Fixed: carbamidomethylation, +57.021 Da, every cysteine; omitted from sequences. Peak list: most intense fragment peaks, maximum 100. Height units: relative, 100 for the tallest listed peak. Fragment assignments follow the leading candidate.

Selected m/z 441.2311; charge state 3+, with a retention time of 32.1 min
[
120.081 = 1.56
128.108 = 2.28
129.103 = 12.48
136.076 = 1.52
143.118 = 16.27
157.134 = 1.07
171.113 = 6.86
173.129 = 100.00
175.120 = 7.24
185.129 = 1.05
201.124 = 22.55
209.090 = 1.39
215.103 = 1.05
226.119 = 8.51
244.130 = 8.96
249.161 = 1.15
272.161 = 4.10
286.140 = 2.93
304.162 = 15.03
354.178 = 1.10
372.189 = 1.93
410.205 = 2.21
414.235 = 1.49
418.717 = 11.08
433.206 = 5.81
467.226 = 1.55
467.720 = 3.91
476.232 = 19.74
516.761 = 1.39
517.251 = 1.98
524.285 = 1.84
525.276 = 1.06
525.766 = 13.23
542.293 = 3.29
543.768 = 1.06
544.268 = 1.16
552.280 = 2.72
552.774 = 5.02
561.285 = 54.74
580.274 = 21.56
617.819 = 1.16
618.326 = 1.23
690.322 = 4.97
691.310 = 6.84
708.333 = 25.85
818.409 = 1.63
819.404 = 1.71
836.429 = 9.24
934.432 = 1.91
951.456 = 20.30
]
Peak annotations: [(175.12, "y1 +R"), (304.16, "y2 +E"), (433.21, "y3 +E"), (580.27, "y4 +F"), (708.33, "y5 +Q"), (836.43, "y6 +K"), (418.72, "y6²⁺"), (951.46, "y7 +D"), (476.23, "y7²⁺"), (525.77, "y8²⁺ +V"), (561.29, "y9²⁺ +A"), (201.12, "b2 +SL"), (272.16, "b3 +A"), (690.32, "y5-H2O"), (691.31, "y5-NH3"), (819.40, "y6-NH3"), (410.21, "y6-NH3²⁺"), (934.43, "y7-NH3"), (467.23, "y7-H2O²⁺"), (467.72, "y7-NH3²⁺"), (516.76, "y8-H2O²⁺"), (517.25, "y8-NH3²⁺"), (552.28, "y9-H2O²⁺"), (552.77, "y9-NH3²⁺"), (173.13, "a2"), (143.12, "int AV-CO"), (157.13, "int LA-CO"), (171.11, "int AV"), (185.13, "int LA"), (215.10, "int VD"), (244.13, "int DK"), (286.14, "int AVD"), (372.19, "int DKQ"), (414.24, "int AVDK"), (120.08, "Imm-F")]
Candidate peptides:
1. SLAVDKQFEER: confident
Mods: none
Theoretical neutral mass: 1320.6674 Da
Precursor mass error: +3.1 ppm
Intensity explained: 91%
Source protein: Pachytene checkpoint protein 2 homolog (TRIP13, Q15645)
Order not shown by the fragments: S1-L2

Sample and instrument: Sample source (organism): Homo sapiens. Fragmented using HCD.